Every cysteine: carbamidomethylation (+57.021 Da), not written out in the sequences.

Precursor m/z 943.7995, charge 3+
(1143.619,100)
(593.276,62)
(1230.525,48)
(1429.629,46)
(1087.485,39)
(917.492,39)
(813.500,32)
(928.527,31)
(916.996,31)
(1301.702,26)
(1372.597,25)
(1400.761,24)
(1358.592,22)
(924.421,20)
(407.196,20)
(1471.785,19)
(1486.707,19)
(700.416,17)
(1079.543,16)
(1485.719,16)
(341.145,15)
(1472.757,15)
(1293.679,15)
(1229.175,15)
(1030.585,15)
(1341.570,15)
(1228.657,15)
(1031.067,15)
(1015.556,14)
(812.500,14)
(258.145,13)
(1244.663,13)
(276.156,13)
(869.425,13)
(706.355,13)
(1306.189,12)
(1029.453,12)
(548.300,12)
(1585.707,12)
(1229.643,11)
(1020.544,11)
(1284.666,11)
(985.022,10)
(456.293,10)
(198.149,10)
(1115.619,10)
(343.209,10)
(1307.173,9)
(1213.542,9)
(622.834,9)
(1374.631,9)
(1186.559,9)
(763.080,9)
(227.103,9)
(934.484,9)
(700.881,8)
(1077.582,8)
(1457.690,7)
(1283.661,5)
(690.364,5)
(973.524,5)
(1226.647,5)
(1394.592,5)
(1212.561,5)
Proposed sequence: SVRLPFLDSQTGVAQSNCYIWMEK, probability 99%
PTMs: only the fixed ones | Chemical formula: C125H193N33O38S2 | Theoretical neutral mass: 2828.3626 Da | Precursor error: +5.0 ppm | Matched intensity: 56% | Cleavages seen: 18 of 23 | Protein: Zinc finger protein ubi-d4 (DPF2, Q92785) | Organism: Homo sapiens | Measured neutral mass: 2828.377 Da | Residues whose order the peaks leave open: S1-R3, P5-F6, S16-N17, E23-K24
What each peak is:
y2 276.156
y3 407.196
y4 593.276
y5 706.355
y6 869.425
y7 1029.453
y9 1230.525
y10 1358.592
y11 1429.629
y13 1585.707
b3 343.209
b4 456.293
b6 700.416
b7 813.500
b8 928.527
b9 1015.556
b10 1143.619
b11 1244.663
b11 2+ 622.834
b12 1301.702
b13 1400.761
b13 2+ 700.881
b14 1471.785
y2-H2O 258.145
y10-NH3 1341.570
b11-H2O 1226.647
b12-H2O 1283.661
b12-NH3 1284.666
a10 1115.619

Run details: The sample was taken from Homo sapiens. Recorded for this sample: strain: U2OS; treatment: hydroxyurea; time: 2 h; extract: His10-SUMO-2 conjugate purification (denaturing). Peptides were generated by digestion with trypsin. Ions fragmented via HCD.